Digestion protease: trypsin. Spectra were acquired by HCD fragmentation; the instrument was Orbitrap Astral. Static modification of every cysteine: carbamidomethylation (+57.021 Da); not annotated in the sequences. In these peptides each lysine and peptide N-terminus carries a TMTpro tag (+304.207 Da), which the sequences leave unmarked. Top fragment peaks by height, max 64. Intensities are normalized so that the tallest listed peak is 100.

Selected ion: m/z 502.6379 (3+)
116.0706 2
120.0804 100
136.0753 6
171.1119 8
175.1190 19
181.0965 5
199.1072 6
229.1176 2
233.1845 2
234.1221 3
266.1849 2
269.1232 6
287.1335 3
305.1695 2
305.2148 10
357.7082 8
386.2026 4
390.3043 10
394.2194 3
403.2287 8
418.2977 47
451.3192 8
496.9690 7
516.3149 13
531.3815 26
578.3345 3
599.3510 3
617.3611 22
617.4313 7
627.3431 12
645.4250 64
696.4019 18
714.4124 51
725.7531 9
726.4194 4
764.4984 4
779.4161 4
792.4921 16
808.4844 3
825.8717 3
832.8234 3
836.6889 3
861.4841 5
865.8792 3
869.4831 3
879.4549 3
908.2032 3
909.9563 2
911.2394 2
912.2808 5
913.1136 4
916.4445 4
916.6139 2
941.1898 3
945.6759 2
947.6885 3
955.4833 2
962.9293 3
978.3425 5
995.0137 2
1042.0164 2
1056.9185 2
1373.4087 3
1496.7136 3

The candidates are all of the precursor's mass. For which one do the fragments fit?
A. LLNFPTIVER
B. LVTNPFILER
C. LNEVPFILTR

Chosen: A (LLNFPTIVER). A count of matched b and y ions gives 11 for A, 2 for B and 2 for C.

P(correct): 99%
Fragment assignments:
imm(F)	120.0804
internal PT-CO	171.1119
y1	175.1190
internal PT-H2O	181.0965
internal PT	199.1072
internal VE	229.1176
y2-NH3	287.1335
intact tag	305.2148
y6^2+	357.7082
y3-NH3	386.2026
a1	390.3043
y3	403.2287
b1	418.2977
y4	516.3149
b2	531.3815
y5-H2O	599.3510
y5	617.3611
a3	617.4313
b3	645.4250
y6-H2O	696.4019
y6	714.4124
a4	764.4984
b4	792.4921
y7	861.4841